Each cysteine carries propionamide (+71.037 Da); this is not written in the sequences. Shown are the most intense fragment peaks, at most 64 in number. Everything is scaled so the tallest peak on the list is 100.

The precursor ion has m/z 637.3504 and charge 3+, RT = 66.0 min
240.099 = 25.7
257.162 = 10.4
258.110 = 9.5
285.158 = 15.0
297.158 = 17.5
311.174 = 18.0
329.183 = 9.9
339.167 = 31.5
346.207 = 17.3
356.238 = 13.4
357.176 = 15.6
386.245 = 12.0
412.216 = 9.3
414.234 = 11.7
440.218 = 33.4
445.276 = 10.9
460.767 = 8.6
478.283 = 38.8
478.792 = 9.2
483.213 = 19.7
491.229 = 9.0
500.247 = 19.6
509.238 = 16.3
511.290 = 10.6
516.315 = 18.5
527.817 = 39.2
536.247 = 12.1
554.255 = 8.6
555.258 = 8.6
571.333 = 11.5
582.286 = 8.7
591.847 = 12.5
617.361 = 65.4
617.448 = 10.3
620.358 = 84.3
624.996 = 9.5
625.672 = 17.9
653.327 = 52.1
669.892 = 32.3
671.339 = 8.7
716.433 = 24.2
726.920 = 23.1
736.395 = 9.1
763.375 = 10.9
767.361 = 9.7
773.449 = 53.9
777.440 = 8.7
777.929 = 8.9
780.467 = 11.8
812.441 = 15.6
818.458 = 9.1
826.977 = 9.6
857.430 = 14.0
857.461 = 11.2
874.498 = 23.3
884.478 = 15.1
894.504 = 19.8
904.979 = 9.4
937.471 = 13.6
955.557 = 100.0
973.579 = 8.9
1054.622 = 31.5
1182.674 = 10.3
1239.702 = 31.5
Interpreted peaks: none
Interpretation: no peptide assigned

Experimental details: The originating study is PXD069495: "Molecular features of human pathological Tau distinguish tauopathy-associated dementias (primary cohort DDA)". Taxonomy: Homo sapiens. The sample: material: cerebral cortex; clinical group: Alzheimer disease; extract: sarkosyl-insoluble fraction. Digestion was done with trypsin. The instrument in this experiment was timsTOF Pro.